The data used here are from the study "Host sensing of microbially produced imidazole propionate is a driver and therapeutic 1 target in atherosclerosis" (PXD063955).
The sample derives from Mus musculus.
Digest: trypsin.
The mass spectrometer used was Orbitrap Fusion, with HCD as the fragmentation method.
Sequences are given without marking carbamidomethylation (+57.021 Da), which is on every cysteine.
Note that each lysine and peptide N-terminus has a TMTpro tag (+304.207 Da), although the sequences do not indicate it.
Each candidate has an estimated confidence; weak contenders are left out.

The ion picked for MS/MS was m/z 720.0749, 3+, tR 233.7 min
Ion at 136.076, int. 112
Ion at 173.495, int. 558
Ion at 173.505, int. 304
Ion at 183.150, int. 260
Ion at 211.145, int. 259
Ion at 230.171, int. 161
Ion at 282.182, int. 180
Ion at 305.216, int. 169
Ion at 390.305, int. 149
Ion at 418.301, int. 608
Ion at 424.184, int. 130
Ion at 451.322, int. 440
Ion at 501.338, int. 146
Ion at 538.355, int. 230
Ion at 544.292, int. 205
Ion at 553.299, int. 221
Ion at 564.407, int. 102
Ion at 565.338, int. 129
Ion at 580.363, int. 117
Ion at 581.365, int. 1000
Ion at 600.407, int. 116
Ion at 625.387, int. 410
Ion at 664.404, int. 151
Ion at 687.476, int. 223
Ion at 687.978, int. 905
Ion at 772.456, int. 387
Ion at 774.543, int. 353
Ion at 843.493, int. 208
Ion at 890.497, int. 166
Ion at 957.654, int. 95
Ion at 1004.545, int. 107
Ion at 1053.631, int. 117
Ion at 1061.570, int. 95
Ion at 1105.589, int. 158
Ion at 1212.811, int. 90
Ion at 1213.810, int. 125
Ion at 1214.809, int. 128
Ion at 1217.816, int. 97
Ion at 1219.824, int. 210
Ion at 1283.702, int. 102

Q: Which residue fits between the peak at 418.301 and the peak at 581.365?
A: Measured gap 163.064 versus residue mass 163.063: a match to tyrosine (Y).

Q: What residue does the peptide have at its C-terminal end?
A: Lysine, written K.

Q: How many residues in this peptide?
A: Residue count: 14.

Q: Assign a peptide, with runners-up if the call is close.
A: LYPPDNTPLAFSSK - confident, 99%

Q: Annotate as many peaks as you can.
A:
| m/z | ion |
|---|---|
| 451.322 | y(1) +K |
| 538.355 | y(2) +S |
| 625.387 | y(3) +S |
| 772.456 | y(4) +F |
| 843.493 | y(5) +A |
| 1053.631 | y(7) +PL |
| 418.301 | b(1) +L |
| 581.365 | b(2) +Y |
| 890.497 | b(5) +PPD |
| 1004.545 | b(6) +N |
| 1105.589 | b(7) +T |
| 390.305 | a(1) |
| 183.150 | int. PL-28 |
| 211.145 | int. PL |
| 282.182 | int. PLA |
| 424.184 | int. PPDN |
| 136.076 | immonium Y |
| 305.216 | intact tag |

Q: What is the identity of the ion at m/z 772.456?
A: The signal at m/z 772.456 is annotated y(4): the last 4 residues (FSSK), charge 1+.

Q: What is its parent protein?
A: Isoform 2 of Splicing regulatory glutamine/lysine-rich protein 1 (Srek1, Q8BZX4-2), residues 50 to 63.

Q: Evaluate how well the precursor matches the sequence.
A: We calculate m/z 720.0728, so the error is +2.9 ppm.

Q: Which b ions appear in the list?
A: b1, b2, b5, b6 and b7.